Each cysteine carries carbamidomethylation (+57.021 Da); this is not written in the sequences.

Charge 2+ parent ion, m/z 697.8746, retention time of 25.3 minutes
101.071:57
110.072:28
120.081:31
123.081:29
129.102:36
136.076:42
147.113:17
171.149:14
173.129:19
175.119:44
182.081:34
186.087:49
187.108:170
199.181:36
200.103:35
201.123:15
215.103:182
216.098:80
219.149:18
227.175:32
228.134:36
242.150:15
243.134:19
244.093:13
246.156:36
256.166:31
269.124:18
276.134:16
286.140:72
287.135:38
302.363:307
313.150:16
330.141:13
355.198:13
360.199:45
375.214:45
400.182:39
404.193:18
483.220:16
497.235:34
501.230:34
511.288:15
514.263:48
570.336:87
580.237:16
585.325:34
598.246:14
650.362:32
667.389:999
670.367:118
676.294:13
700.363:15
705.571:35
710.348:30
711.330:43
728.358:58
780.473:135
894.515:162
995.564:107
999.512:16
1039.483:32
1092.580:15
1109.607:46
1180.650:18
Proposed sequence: DVANTNLPPINAR (prob. 0.50); DVANTNIPPINAR (prob. 0.50)
Measured neutral mass: 1393.735 Da
Fragment matches (top candidate): y1+ +R (175.119) | y2+ +A (246.156) | y3+ +N (360.199) | y5+ +PI (570.336) | y6+ +P (667.389) | y7+ +L (780.473) | y8+ +N (894.515) | y9+ +T (995.564) | y10+ +N (1109.607) | y11+ +A (1180.650) | b2+ +DV (215.103) | b3+ +A (286.140) | b4+ +N (400.182) | b5+ +T (501.230) | b7+ +NL (728.358) | y6-NH3+ (650.362) | y10-NH3+ (1092.580) | b5-H2O+ (483.220) | b6-NH3+ (598.246) | b7-H2O+ (710.348) | b7-NH3+ (711.330) | a2+ (187.108) | a7+ (700.363) | int(AN) (186.087) | int(NT) (216.098) | int(NL) (228.134) | int(ANT-H2O) (269.124) | int(ANT) (287.135) | int(NTN) (330.141)

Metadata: Sample source (organism): Legionella pneumophila. Digestion was done with trypsin. Setup: Q Exactive, HCD.